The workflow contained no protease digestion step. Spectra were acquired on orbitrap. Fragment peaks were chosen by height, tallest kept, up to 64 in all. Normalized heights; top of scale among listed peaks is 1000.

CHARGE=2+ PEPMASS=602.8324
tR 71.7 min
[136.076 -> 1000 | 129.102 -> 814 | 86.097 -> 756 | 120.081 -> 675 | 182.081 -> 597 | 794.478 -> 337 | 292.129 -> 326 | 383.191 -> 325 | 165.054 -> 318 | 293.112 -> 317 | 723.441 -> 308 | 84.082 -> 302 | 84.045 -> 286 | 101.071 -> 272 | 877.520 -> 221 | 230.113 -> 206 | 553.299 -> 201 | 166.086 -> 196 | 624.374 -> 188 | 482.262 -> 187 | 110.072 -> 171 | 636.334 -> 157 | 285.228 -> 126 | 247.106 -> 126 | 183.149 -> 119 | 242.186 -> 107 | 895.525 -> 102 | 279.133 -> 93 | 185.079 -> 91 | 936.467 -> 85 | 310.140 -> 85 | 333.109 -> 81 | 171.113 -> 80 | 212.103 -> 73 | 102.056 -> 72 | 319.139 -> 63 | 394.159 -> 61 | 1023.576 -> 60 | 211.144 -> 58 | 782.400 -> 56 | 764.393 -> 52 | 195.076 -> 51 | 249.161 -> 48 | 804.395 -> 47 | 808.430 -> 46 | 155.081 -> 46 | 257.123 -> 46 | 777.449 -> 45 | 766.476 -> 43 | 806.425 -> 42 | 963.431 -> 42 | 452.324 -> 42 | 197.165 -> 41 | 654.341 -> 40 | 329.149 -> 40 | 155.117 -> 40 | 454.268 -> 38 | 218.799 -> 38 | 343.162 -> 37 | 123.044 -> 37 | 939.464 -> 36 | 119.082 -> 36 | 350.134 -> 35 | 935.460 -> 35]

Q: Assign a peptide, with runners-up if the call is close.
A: KLPIGDVATQY [high, 99%]

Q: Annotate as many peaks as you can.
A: imm. Q-NH3 = 84.045 | imm. K-NH3 = 84.082 | imm. L/I = 86.097 | imm. Q = 101.071 | imm. Y = 136.076 | y1 = 182.081 | b2 = 242.186 | y2-H2O = 292.129 | y2-NH3 = 293.112 | y2 = 310.140 | int. GDVA = 343.162 | int. PIGD = 383.191 | y3-NH3 = 394.159 | b4 = 452.324 | int. PIGDV = 482.262 | int. PIGDVA = 553.299 | b6 = 624.374 | b7 = 723.441 | b8-NH3 = 777.449 | b8 = 794.478 | b9-H2O = 877.520 | b9 = 895.525 | b10 = 1023.576

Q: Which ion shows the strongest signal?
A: The peak at m/z 136.076 is assigned to imm. Y, which represents the immonium ion of tyrosine.

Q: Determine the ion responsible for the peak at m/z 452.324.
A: That's b4 at m/z 452.324, in other words the first 4 residues (KLPI), charge 1+.

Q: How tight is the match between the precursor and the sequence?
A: The theoretical m/z is 602.8322, which gives an error of +0.3 ppm.